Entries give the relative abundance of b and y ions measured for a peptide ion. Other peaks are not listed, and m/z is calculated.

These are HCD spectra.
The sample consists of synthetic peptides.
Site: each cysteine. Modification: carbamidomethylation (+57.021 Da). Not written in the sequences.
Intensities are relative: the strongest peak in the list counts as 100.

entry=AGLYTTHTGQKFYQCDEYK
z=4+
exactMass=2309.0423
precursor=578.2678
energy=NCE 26
mz  Relative intensity (%)  label
129.07  13  b2+
147.11  7  y1+
242.15  9  b3+
310.18  16  y2+
439.22  4  y3+
568.59  11  y13+++
602.27  6  y14+++
635.95  31  y15+++
640.78  2  y9++
690.31  100  y16+++
714.28  4  y5+
728.00  30  y17+++
733.32  7  y11++
747.01  56  y18+++
783.85  12  y12++
842.33  2  y6+
852.38  11  y13++
902.90  10  y14++
953.43  15  y15++
1005.40  5  y7+
1034.96  9  y16++
1152.47  4  y8+

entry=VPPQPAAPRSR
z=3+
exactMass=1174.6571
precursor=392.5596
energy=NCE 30
mz  Relative intensity (%)  label
175.12  2  y1+
197.13  9  b2+
258.16  1  y4++
262.15  1  y2+
293.67  1  y5++
329.19  2  y6++
377.72  57  y7++
441.75  9  y8++
490.28  100  y9++
538.80  11  y10++
586.34  2  y5+
657.38  2  y6+
754.43  34  y7+
882.49  1  y8+

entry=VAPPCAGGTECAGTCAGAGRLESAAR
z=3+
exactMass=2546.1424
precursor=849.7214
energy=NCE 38
mz  Relative intensity (%)  label
171.11  11  b2+
175.12  43  y1+
246.16  5  y2+
268.17  3  b3+
317.19  4  y3+
365.22  2  b4+
401.73  1  y7++
404.23  35  y4+
430.24  2  y8++
465.76  2  y9++
494.27  5  y10++
525.25  2  b5+
529.79  6  y11++
533.27  6  y5+
596.29  1  b6+
609.80  7  y12++
646.35  11  y6+
660.33  6  y13++
688.84  25  y14++
724.36  20  y15++
804.37  45  y16++
859.47  2  y8+
868.89  24  y17++
919.42  17  y18++
940.42  1  b10+
947.93  30  y19++
976.44  93  y20++
1011.96  100  y21++
1091.97  68  y22++
1140.50  67  y23++
1189.03  7  y24++

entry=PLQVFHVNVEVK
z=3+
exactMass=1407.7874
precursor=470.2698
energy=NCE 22
mz  Relative intensity (%)  label
147.11  12  y1+
211.14  29  b2+
246.18  43  y2+
339.20  10  b3+
344.21  1  y6++
361.70  25  b6++
411.24  9  b7++
412.73  8  y7++
438.27  5  b4+
468.26  12  b8++
474.29  3  y4+
486.27  8  y8++
517.79  11  b9++
535.80  18  y9++
582.31  58  b10++
585.34  5  b5+
588.34  19  y5+
599.83  100  y10++
631.85  4  b11++
656.37  73  y11++
687.40  18  y6+
722.40  6  b6+
824.46  5  y7+
971.53  6  y8+
1163.62  3  b10+

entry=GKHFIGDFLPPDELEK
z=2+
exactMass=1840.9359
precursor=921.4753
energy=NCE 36
mz  Relative intensity (%)  label
147.11  8  y1+
186.12  6  b2+
276.16  8  y2+
323.18  6  b3+
389.24  3  y3+
470.25  13  b4+
518.28  9  y4+
583.34  8  b5+
633.31  2  y5+
730.36  14  y6+
755.38  5  b7+
827.41  100  y7+
902.45  6  b8+
940.50  5  y8+
1015.54  12  b9+
1087.57  2  y9+
1259.62  5  y11+
1372.70  3  y12+

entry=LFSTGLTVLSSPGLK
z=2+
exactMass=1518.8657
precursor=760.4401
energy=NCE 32
mz  Relative intensity (%)  label
147.11  25  y1+
261.16  69  b2+
348.19  17  b3+
414.27  100  y4+
501.30  39  y5+
588.34  64  y6+
701.42  78  y7+
800.49  52  y8+
901.54  98  y9+
1014.62  27  y10+
1071.64  51  y11+
1172.69  29  y12+
1259.72  65  y13+

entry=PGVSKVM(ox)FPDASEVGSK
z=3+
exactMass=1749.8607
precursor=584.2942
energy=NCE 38
mz  Relative intensity (%)  label
147.11  86  y1+
155.08  100  b2+
234.14  37  y2+
254.15  32  b3+
291.17  53  y3+
358.19  18  b7++
390.23  50  y4+
431.73  12  b8++
445.22  21  y9++
519.28  28  y5+
606.31  31  y6+
677.35  45  y7+
715.38  14  b7+
749.37  21  y14++
792.37  36  y8+
889.43  88  y9+
1036.49  22  y10+

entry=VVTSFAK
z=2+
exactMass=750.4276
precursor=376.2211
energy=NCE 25
mz  Relative intensity (%)  label
147.11  7  y1+
199.14  21  b2+
218.15  7  y2+
300.19  2  b3+
365.22  6  y3+
452.25  6  y4+
553.30  100  y5+
652.37  27  y6+

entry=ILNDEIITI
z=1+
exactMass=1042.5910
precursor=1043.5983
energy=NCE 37
mz  Relative intensity (%)  label
227.18  100  b2+
233.15  14  y2+
341.22  25  b3+
456.25  44  b4+
585.29  48  b5+
698.37  4  b6+

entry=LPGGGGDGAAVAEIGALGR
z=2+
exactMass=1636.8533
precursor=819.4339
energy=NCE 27
mz  Relative intensity (%)  label
175.12  8  y1+
211.14  13  b2+
232.14  6  y2+
268.17  7  b3+
325.19  5  b4+
345.22  5  y3+
382.21  5  b5+
473.28  12  y5+
554.26  18  b7+
586.37  11  y6+
611.28  4  b8+
682.32  9  b9+
714.37  7  y17++
715.41  8  y7+
753.35  9  b10+
762.89  100  y18++
786.45  33  y8+
852.42  8  b11+
885.52  13  y9+
956.55  24  y10+
1027.59  9  y11+
1052.50  5  b13+
1084.61  18  y12+
1165.58  18  b14+
1199.64  7  y13+
1256.66  6  y14+
1370.70  6  y16+
1427.72  16  y17+